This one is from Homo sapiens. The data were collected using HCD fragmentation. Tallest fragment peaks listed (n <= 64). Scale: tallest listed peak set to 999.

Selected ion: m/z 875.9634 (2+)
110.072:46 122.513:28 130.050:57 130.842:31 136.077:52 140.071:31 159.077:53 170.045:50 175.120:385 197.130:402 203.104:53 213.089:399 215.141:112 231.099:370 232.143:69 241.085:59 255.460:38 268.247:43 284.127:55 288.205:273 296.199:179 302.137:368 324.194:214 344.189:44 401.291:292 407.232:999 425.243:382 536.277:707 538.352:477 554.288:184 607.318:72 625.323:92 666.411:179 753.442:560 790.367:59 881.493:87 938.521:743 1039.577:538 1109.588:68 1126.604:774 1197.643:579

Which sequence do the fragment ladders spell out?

Precursor: m/z 875.9634; charge: 2+; neutral mass: 1749.912 Da.

y ladder as read from the C-terminus, with water plus a proton (19.018) as the base:
y1 175.120: +156.102 = R
y2 288.205: +113.085 = L/I
y3 401.291: +113.086 = L/I
y4 538.352: +137.061 = H
y5 666.411: +128.059 = Q
y6 753.442: +87.031 = S
y7 881.493: +128.051 = Q
y8 938.521: +57.028 = G
y9 1039.577: +101.056 = T
y10 1126.604: +87.027 = S
y11 1197.643: +71.039 = A
From: last y ion; to: whole peptide (MH+); difference: 553.28 = an open gap

b ions in order from the N-terminus, measured from a proton (1.007):
b? 324.194: +323.187 = an open gap
b? 425.243: +101.049 = T
b? 554.288: +129.045 = E
b? 625.323: +71.035 = A

From these steps alone: {323.187}TEASTGQSQHLLR. L stands for leucine or isoleucine, which have the same mass.

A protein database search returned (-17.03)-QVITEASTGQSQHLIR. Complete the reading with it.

(-17.03)-QVI weighs 323.185, for the gap of 323.187.
Whole peptide: calculated 1749.901 Da, measured 1749.912.

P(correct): 99%
Explained peaks:
- 175.120: y1
- 288.205: y2
- 401.291: y3
- 538.352: y4
- 666.411: y5
- 753.442: y6
- 881.493: y7
- 938.521: y8
- 1039.577: y9
- 1126.604: y10
- 1197.643: y11
- 324.194: b3
- 425.243: b4
- 554.288: b5
- 625.323: b6
- 1109.588: y10-NH3
- 407.232: b4-H2O
- 536.277: b5-H2O
- 607.318: b6-H2O
- 296.199: a3
- 159.077: AS internal
- 197.130: IT-H2O internal
- 203.104: TE-CO internal
- 213.089: TE-H2O internal
- 215.141: IT internal
- 231.099: TE internal
- 284.127: TEA-H2O internal
- 302.137: TEA internal
- 110.072: imm H